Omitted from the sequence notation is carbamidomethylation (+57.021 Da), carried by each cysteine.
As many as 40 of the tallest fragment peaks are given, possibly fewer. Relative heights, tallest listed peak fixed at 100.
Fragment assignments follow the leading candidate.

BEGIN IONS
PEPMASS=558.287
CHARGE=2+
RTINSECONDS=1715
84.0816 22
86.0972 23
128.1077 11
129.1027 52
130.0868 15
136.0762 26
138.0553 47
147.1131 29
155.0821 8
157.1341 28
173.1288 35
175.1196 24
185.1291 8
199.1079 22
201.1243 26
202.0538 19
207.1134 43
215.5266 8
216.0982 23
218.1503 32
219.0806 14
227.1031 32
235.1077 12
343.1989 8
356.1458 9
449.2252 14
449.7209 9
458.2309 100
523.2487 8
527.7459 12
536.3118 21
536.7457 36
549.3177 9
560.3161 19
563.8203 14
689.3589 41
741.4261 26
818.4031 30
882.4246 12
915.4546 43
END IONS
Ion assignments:
y1 +R	175.1196
y5	560.3161
y6 +E	689.3589
y7 +E	818.4031
y8 +P	915.4546
y8²⁺	458.2309
b2 +VT	201.1243
y8-H2O²⁺	449.2252
y8-NH3²⁺	449.7209
a2	173.1288
internal PEE	356.1458
immonium L/I	86.0972
Suggested sequence: VTPEEGTLNR
Confidence in the match: 0.99
Molecular formula: C46H78N14O18
Monoisotopic mass: 1114.5619 Da
Explained intensity: 38%
Bonds covered: 5 of 9
Measured neutral mass: 1114.559 Da
Residues the ladder does not order: V1-T2, G6-N9

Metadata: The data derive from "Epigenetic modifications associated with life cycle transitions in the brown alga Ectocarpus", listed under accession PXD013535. Sampled organism(s): Ectocarpus siliculosus. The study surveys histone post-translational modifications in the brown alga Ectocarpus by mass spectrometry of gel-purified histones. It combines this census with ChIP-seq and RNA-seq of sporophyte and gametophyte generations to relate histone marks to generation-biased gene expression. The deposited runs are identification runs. The sample was digested using trypsin. Note that the data were acquired on Q Exactive HF-X with HCD fragmentation.